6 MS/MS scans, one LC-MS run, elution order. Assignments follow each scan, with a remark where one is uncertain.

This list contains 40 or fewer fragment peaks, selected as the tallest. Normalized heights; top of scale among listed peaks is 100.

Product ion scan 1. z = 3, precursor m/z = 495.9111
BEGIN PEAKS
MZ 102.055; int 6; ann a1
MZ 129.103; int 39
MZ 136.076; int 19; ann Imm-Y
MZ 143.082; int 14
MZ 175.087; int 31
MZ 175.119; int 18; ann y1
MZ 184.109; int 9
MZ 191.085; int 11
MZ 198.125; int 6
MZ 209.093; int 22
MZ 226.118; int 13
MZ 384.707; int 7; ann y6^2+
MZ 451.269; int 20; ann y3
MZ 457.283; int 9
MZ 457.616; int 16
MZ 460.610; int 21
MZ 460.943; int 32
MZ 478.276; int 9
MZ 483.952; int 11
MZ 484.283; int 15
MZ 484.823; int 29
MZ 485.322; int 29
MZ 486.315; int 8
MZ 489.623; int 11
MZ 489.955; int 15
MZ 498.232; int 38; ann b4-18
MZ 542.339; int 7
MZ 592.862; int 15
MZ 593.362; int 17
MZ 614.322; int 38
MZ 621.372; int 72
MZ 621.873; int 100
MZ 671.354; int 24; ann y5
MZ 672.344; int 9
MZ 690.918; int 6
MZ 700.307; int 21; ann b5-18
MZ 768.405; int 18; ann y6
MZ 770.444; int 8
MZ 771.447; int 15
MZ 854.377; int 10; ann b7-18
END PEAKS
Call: EETRW(+15.99)PGYYIR - 75%

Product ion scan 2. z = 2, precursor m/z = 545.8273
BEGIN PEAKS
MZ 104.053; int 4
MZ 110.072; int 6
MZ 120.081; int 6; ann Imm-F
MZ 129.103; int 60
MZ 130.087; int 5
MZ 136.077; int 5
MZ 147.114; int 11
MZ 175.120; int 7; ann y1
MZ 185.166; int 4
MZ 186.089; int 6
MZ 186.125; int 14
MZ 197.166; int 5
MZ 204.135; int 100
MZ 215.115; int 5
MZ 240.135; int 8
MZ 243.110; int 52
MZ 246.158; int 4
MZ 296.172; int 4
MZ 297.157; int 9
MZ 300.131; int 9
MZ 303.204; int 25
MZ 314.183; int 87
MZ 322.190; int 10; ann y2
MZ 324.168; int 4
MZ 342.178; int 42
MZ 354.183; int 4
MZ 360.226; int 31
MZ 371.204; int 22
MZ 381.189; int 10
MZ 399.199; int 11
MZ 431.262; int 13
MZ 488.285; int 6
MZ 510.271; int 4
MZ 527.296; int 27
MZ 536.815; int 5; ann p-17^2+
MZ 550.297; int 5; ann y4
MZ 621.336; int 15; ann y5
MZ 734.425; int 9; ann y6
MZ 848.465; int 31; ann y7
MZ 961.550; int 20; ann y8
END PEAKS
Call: KLNLAVEFR via the M+1 peak - 99%
Modifications: none
Formula: C50H84N14O13
Matched intensity: 15%
Protein: Ubiquinone/menaquinone biosynthesis C-methylase UbiE (SAMN02745219_02704, A0A1M6JTX8)
Residues the ladder does not order: V6-E7

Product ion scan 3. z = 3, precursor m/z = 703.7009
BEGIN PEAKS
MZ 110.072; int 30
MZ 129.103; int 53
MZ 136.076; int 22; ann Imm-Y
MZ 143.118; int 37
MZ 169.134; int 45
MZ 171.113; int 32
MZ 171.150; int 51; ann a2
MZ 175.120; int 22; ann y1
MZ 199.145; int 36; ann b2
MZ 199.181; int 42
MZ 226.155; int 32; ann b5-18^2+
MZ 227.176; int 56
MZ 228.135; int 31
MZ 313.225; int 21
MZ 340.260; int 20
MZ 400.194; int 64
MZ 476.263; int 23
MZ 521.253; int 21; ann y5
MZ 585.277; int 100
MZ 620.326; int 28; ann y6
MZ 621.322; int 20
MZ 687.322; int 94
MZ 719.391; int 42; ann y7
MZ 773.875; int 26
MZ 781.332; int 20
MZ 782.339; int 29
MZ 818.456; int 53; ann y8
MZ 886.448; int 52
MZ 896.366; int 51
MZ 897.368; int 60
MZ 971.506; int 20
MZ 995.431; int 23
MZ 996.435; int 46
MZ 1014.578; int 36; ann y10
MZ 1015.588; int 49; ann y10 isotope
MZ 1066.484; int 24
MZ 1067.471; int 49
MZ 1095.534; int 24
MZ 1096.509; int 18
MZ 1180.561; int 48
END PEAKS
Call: VVAAKEEGYM(+15.99)PVVVVSAMGR via the M+1 peak - 90%
Modifications: oxidation on M10
Formula: C92H154N24O28S2
Matched intensity: 25%
Protein: Aspartokinase (SAMN02745219_00325, A0A1M6B6H7)
Residues the ladder does not order: A3-M10, P11-V12, S16-G19

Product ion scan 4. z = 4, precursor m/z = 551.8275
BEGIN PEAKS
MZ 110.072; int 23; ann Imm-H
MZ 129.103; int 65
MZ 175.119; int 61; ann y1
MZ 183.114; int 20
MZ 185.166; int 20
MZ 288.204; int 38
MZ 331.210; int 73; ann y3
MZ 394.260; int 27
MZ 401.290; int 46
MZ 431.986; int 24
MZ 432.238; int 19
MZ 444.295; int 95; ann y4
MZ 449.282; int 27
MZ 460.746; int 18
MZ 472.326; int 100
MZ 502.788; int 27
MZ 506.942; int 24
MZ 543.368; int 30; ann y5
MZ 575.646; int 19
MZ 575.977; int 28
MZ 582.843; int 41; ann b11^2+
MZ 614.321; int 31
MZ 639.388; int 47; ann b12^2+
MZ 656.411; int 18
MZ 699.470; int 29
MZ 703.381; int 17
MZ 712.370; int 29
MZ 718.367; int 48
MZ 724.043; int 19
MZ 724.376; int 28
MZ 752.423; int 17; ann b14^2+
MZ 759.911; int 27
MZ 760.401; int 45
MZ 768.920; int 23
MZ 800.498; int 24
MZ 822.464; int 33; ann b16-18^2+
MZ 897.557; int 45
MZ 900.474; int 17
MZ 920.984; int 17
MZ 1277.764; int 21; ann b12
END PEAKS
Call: KVGVVTTTLHQLPEGTVLGVR - 90%
Modifications: none
Formula: C98H170N28O29
Matched intensity: 32%
Protein: NAD(P)H-flavin reductase (SAMN02745219_00969, A0A1M6DM10)
Residues the ladder does not order: K1-Q11, P13-E14, G15-T16, G19-V20

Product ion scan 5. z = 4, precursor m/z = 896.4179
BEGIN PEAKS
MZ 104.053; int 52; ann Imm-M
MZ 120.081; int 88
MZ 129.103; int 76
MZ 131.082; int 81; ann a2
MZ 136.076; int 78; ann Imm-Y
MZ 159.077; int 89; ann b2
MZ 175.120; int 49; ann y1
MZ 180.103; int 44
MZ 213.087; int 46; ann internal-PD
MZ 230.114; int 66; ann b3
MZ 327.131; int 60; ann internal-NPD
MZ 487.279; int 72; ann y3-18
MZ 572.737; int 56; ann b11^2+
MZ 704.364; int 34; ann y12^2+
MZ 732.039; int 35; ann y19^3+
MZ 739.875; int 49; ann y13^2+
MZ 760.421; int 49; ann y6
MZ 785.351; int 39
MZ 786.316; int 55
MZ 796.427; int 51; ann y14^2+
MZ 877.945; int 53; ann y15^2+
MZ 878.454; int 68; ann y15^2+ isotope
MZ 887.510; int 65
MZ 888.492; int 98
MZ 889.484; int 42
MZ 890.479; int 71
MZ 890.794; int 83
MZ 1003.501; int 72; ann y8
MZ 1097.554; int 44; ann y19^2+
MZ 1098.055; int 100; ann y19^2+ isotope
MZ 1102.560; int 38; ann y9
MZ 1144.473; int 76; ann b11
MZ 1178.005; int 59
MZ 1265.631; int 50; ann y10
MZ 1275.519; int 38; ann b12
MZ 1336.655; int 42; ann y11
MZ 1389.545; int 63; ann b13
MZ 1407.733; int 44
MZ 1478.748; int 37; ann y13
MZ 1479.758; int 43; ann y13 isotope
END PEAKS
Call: SAAANAEHNYDMNPDNLYIAAAYVDQGPTW(+15.99)KR - 35%

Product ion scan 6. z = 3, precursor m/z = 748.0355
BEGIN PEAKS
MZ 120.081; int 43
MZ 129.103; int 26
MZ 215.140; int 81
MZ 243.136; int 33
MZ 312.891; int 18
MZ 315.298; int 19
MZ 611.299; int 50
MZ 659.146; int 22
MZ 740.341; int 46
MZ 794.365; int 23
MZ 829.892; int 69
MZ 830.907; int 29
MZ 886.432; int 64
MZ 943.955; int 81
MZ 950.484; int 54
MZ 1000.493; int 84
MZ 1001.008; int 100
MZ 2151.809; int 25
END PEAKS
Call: no reliable match

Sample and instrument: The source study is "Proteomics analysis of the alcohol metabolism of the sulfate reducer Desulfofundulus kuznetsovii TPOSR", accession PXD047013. Material from Desulfofundulus sp. TPOSR was analysed. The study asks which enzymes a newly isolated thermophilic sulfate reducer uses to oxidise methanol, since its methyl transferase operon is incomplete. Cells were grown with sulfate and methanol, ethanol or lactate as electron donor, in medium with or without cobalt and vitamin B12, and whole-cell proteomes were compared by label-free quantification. The proteins underwent trypsin digestion. Acquired on Orbitrap Exploris 480 with HCD.